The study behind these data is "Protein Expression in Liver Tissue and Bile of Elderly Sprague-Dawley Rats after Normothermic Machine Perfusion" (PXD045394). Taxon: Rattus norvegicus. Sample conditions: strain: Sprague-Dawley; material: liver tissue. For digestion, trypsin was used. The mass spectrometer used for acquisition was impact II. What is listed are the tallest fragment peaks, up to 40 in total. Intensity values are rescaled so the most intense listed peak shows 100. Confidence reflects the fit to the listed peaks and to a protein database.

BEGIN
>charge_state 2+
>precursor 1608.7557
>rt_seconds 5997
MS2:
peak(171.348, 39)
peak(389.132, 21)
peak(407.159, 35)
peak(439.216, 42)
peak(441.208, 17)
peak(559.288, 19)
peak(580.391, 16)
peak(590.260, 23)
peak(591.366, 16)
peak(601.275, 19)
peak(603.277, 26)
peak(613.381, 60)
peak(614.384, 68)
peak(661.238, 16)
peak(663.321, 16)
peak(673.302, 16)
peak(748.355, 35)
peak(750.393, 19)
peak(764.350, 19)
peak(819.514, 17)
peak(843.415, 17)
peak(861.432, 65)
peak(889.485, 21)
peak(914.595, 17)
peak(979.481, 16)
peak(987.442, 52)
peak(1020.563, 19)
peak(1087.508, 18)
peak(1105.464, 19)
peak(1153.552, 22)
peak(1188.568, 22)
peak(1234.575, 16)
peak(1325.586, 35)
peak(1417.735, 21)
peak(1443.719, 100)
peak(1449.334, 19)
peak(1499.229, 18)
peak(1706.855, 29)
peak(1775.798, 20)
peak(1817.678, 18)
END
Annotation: 439.216: y3 | 987.442: y8 | 1443.719: y12 | 748.355: b7 | 861.432: b8 | 1153.552: b10 | 1325.586: b12 | 843.415: b8-18 | 389.132: internal SGED
Possible sequences:
1. LFSGEDVLYEGDSVVYPLFVNEAAYYEK | very likely, 90%
Chemical formula: C151H214N30O48
Monoisotopic mass: 3215.5227 Da
Error: -8.0 ppm
Share of listed intensity explained: 35%
Bonds covered: 7 of 27
Source protein: N-acyl-aromatic-L-amino acid amidohydrolase (carboxylate-forming) (Acy3, Q5M876)
Location: 264-291
Organism: Rattus norvegicus
Observed mass: 3215.497 Da